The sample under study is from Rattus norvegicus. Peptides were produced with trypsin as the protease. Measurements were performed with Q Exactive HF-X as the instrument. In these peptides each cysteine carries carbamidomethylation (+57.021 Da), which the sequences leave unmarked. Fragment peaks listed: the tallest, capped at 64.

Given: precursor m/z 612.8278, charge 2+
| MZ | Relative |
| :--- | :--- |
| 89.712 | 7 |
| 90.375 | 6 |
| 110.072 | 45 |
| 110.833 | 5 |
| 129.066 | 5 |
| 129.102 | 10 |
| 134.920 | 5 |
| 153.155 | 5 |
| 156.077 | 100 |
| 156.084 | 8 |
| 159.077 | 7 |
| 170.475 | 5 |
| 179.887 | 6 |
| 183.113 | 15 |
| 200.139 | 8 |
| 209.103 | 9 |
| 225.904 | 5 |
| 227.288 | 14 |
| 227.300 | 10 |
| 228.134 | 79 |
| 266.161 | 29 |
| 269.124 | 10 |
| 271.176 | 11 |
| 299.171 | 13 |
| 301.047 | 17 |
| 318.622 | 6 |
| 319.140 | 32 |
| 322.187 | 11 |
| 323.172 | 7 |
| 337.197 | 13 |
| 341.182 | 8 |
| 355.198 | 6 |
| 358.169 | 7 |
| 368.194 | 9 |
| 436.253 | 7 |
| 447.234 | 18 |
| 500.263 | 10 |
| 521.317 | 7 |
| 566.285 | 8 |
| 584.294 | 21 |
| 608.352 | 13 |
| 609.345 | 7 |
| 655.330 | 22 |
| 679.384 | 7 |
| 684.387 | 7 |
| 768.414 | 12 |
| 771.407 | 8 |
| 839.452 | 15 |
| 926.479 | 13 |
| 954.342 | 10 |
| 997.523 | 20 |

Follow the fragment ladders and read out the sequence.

Precursor m/z = 612.8278, charge = 2+, neutral mass = 1223.641 Da.

y series, read from the C-terminus, beginning at water plus a proton (19.018):
y1 156.077: +137.059 = H
y2 319.140: +163.063 = Y
y3 447.234: +128.094 = K
y4 584.294: +137.060 = H
y5 655.330: +71.036 = A
y6 768.414: +113.084 = L/I
y7 839.452: +71.038 = A
y8 926.479: +87.027 = S
y9 997.523: +71.044 = A
What remains between the final y ion and the whole peptide (MH+)? 227.13 = a gap consistent with A + R, or L/I + N, or Q + V

b ions in order from the N-terminus, measured from a proton (1.007):
b(n) 129.066: +128.059 = a gap consistent with Q, or A + G
b(n) 228.134: +99.068 = V
b(n) 299.171: +71.037 = A

So far the sequence reads (128.059 Da)VASALAHKYH, with masses in place of the unread parts. Leu and Ile weigh the same, so both are written L.

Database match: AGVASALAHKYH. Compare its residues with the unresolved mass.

The gap of 128.059 is AG, calculated 128.059.
The whole peptide comes to 1223.641 Da, against 1223.641 measured.

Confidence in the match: high
Fragment ions: 156.077: y1; 319.140: y2; 447.234: y3; 584.294: y4; 655.330: y5; 768.414: y6; 839.452: y7; 926.479: y8; 997.523: y9; 129.066: b2; 228.134: b3; 299.171: b4; 566.285: y4-18; 368.194: b5-18; 200.139: a3; 271.176: a4; 159.077: int(AS); 209.103: int(AH); 266.161: int(HK); 322.187: int(LAH); 337.197: int(AHK); 500.263: int(AHKY); 110.072: immonium H